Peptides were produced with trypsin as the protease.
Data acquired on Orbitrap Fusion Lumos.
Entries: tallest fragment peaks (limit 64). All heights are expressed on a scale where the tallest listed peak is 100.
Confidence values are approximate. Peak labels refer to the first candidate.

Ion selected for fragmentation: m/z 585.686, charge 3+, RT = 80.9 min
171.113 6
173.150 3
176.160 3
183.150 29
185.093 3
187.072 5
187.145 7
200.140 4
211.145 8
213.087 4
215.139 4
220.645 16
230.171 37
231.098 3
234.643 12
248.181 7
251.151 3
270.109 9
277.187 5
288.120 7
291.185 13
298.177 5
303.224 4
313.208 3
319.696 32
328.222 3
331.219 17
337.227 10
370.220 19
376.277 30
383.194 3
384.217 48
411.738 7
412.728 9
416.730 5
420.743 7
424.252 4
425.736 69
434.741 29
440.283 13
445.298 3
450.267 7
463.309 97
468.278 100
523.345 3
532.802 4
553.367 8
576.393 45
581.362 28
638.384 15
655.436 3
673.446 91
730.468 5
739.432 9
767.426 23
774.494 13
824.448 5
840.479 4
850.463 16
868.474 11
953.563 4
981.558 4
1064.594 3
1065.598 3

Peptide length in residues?
Residues: 12.

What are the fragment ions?
376.277	y1
463.309	y2
576.393	y3
673.446	y4
337.227	y4(2+)
774.494	y5
331.219	b1
468.278	b2
234.643	b2(2+)
581.362	b3
291.185	b3(2+)
638.384	b4
319.696	b4(2+)
767.426	b5
384.217	b5(2+)
868.474	b6
434.741	b6(2+)
981.558	b7
445.298	y2-18
655.436	y4-18
328.222	y4-18(2+)
450.267	b2-18
850.463	b6-18
425.736	b6-18(2+)
1064.594	b8-18
532.802	b8-18(2+)
303.224	a1
440.283	a2
553.367	a3
739.432	a5
840.479	a6
953.563	a7
171.113	int(LG)
183.150	int(PL-28)
187.072	int(GE)
187.145	int(TL-28)
211.145	int(PL)
213.087	int(ET-18)
215.139	int(TL)
231.098	int(ET)
251.151	int(HL)
270.109	int(GET-18)
288.120	int(GET)
298.177	int(PLS)
230.171	cleaved tag
1065.598	b8-18 iso1

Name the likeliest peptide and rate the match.
(tmt)-THLGETLTPLSK(tmt)
Conf.: confident, 99%

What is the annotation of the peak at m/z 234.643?
At m/z 234.643: b2(2+), corresponding to the first 2 residues (TH), charge 2+.

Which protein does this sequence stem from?
Neurosecretory protein VGF (Vgf, Q0VGU4), residues 259 to 270.

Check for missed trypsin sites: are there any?
No site was missed.

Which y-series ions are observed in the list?
y1, y2, y3, y4 and y5.